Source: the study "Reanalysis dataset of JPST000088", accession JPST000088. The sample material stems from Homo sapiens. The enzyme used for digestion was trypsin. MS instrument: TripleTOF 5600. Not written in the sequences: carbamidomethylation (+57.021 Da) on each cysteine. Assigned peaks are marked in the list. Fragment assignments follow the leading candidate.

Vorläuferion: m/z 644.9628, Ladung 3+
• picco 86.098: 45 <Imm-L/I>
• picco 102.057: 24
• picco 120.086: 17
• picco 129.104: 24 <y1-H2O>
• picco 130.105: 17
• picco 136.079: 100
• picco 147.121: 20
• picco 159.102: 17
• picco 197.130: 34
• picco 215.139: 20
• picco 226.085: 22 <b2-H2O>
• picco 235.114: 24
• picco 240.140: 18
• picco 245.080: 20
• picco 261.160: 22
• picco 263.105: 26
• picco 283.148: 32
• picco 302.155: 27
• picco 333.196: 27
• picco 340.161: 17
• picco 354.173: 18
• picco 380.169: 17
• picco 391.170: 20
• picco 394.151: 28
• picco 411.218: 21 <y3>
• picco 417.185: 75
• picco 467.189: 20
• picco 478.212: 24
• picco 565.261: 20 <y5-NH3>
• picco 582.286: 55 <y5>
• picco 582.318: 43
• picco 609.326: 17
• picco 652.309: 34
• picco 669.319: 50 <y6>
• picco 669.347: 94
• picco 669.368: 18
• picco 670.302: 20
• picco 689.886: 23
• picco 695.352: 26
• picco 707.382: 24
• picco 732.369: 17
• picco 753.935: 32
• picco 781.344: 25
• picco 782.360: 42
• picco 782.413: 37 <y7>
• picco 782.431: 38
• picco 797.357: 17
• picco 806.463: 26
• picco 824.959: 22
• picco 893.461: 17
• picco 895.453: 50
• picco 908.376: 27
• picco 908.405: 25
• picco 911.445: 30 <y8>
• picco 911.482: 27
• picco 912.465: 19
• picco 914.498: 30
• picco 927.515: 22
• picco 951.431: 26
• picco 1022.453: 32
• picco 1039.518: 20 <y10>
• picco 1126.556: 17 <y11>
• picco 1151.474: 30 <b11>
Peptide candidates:
#1 ENPGFDFSGAEISGNYTK	good
Chemical formula: C85H121N21O31 | Monoisotopic mass: 1931.8537 Da | Mass error: +6.6 ppm | Matched intensity: 20% | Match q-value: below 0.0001 | Organism: Homo sapiens | Observed mass: 1931.867 Da | Residues whose order the peaks leave open: E1-F7, G9-A10, G14-N15, Y16-K18